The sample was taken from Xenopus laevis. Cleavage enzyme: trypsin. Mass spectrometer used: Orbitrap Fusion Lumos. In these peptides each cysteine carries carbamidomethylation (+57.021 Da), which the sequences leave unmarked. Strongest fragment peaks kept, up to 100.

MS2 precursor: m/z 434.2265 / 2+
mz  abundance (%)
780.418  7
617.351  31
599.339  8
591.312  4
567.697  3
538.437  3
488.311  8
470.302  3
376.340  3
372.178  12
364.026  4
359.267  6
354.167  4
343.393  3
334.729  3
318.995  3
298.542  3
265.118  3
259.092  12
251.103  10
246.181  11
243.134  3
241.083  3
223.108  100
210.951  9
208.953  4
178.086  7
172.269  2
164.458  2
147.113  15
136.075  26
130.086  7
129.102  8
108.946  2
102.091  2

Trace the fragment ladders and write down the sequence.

Precursor at m/z 434.2265 and 2+, hence neutral mass 866.438 Da.

y ions: C-terminus first, starting mass water plus a proton (19.018):
y1 147.113: +128.095 = K
y2 246.181: +99.068 = V
y3 359.267: +113.086 = L/I
y4 488.311: +129.044 = E
y5 617.351: +129.040 = E
y6 780.418: +163.067 = Y
The whole peptide (MH+) lies 87.03 above the last y ion, matching S

The peptide SYEELVK is the match, with a theoretical mass of 866.439 Da. Note that the steps do not separate L from I.

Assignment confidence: confident
Explained peaks: [(129.102, "y1-H2O"), (130.086, "y1-NH3"), (136.075, "Y immonium"), (147.113, "y1"), (223.108, "a2"), (241.083, "internal EE-H2O"), (243.134, "internal EL"), (246.181, "y2"), (251.103, "b2"), (259.092, "internal EE"), (354.167, "internal EEL-H2O"), (359.267, "y3"), (372.178, "internal EEL"), (470.302, "y4-H2O"), (488.311, "y4"), (599.339, "y5-H2O"), (617.351, "y5"), (780.418, "y6")]